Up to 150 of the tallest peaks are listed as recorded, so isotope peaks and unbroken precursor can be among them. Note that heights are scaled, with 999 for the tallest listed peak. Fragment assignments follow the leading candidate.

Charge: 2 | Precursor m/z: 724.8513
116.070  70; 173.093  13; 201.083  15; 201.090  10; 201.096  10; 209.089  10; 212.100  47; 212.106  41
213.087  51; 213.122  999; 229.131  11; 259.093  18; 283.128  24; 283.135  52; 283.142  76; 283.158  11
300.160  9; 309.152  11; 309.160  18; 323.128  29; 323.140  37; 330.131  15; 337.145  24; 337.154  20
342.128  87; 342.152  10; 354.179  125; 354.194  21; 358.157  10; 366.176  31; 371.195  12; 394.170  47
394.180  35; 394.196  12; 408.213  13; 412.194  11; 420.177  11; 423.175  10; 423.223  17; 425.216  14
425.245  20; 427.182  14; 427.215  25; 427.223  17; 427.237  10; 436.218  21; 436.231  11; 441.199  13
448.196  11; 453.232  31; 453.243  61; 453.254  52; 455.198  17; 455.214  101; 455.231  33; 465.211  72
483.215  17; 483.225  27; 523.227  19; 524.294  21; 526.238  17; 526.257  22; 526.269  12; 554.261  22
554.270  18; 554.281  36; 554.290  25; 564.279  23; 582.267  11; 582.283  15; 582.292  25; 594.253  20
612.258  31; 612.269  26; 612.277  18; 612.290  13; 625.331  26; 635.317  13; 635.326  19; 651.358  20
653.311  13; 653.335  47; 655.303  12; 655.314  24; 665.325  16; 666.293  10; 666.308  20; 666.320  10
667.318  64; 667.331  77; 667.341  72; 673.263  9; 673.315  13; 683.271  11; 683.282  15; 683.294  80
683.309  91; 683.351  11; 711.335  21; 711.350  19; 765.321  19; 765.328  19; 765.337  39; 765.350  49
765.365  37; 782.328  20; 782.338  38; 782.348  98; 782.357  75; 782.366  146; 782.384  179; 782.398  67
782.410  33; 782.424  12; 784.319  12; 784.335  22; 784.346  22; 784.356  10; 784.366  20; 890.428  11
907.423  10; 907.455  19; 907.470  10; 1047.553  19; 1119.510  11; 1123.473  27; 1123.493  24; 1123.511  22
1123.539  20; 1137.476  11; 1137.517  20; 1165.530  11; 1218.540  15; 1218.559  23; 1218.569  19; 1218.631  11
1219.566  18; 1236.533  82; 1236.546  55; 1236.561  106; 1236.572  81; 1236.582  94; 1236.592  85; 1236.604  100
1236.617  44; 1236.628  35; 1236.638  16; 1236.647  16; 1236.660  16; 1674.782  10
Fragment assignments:
213.122: y2
782.366: b8
354.179: int PNAA
455.214: int PDEI
342.128: int PDE
1236.572: b12
683.294: b7
667.331: y6
283.142: int PNA
116.070: y1
453.243: int PNAAV
765.337: b8-NH3
612.258: b6
1123.493: b11
1218.559: b12-H2O
594.253: b6-H2O
1219.566: b12-H2O+i
201.083: b2
330.131: b3
427.182: b4
173.093: a2
441.199: int VPDE
655.303: a7
358.157: int DEI
Rank 1: AEEPNAAVPDEIPP (99%)
Calculated mass: 1447.6831 Da
Error: +3.4 ppm
Explained intensity: 38%
Bond coverage: 9 of 13
Organism: Homo sapiens
Order taken from the database: A1-E2, N5-A6, P9-E11

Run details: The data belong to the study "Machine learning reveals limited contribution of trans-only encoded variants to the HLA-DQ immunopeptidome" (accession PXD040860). Sample origin: Homo sapiens. Conditions of this sample: run type: fraction series; strain: IHW09023; material: HLA-homozygous B lymphoblastoid cells; medium: RPMI with 15% fetal bovine serum and sodium pyruvate; extract: HLA-DQ-bound peptides (SPVL3 antibody affinity eluate); fraction: RP-HPLC fraction 19. The peptides were analyzed without enzymatic digestion. The mass spectrometer was TripleTOF 5600.